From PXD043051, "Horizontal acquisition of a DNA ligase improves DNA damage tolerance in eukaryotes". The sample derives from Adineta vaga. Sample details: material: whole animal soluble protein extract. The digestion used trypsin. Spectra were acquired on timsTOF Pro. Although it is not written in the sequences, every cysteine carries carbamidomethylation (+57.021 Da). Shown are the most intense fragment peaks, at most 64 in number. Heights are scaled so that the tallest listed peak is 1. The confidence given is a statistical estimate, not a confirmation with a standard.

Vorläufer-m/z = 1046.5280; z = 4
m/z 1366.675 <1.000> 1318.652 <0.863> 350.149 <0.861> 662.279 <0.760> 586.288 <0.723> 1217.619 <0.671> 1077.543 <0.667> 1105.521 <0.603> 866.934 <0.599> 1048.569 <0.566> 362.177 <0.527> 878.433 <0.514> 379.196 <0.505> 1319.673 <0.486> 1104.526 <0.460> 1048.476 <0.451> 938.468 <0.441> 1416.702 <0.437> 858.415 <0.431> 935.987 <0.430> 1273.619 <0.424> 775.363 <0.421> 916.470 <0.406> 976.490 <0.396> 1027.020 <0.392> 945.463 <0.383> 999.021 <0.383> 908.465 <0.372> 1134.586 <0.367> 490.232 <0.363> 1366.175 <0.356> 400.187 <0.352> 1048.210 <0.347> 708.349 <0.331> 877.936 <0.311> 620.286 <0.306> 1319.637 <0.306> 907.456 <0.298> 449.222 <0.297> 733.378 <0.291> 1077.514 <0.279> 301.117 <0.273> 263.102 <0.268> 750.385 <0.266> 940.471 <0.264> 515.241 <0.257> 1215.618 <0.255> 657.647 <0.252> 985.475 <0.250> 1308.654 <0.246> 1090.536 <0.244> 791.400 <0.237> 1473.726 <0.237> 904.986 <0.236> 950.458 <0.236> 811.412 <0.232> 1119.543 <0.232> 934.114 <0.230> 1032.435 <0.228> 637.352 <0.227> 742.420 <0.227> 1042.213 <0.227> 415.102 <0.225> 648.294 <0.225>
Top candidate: YWVSTLSTSTLLTNADYITGQISDVADKLEQAESHLGR
Confidence: weak, 60%
Identified fragments:
* 350.149 = b2
* 449.222 = b3
* 750.385 = b6
* 877.936 = y16^2
* 878.433 = y16^2+i
* 938.468 = b8
* 1027.020 = y19^2
* 1077.543 = y20^2
* 1215.618 = y22^2
* 1308.654 = y24^2